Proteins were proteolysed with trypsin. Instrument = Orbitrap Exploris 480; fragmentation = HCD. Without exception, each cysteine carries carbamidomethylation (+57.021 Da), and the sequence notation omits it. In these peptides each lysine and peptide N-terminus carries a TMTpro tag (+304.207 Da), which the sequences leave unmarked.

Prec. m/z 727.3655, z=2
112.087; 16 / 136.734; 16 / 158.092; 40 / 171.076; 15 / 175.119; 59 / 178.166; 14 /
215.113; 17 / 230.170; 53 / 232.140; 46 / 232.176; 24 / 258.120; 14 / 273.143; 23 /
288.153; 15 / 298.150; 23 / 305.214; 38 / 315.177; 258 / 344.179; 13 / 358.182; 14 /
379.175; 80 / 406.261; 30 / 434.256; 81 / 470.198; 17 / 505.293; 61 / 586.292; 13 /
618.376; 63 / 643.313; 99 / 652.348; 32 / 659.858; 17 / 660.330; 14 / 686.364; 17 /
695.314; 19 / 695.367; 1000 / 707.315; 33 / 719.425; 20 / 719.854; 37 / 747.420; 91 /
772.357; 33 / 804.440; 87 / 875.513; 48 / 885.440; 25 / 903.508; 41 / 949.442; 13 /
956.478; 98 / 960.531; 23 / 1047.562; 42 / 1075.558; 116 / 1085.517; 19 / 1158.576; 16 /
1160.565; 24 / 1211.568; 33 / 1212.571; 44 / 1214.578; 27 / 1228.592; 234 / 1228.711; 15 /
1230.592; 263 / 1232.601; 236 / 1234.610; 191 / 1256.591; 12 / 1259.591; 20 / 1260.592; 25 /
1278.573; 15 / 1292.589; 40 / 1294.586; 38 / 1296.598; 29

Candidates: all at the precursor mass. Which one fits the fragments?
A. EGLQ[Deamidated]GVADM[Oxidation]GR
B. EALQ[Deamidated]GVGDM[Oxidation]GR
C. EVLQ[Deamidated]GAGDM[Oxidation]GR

EALQ[Deamidated]GVGDM[Oxidation]GR, option B. Totals of matched b and y ions: 6 for A, 13 for B and 7 for C.

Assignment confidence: 99%
Fragment ions:
112.087: imm. R-NH3
158.092: y_1-NH3
175.119: y_1
215.113: y_2-NH3
232.140: y_2
305.214: whole tag
315.177: y_3-CH4SO
379.175: y_3
406.261: a_1
434.256: b_1
505.293: b_2
586.292: y_6-CH4SO
618.376: b_3
643.313: y_7-CH4SO
695.367: precursor-CH4SO 2+
707.315: y_7
719.425: a_4
747.420: b_4
772.357: y_8-CH4SO
804.440: b_5
875.513: a_6
885.440: y_9-CH4SO
903.508: b_6
949.442: y_9
956.478: y_10-CH4SO
960.531: b_7
1047.562: a_8
1075.558: b_8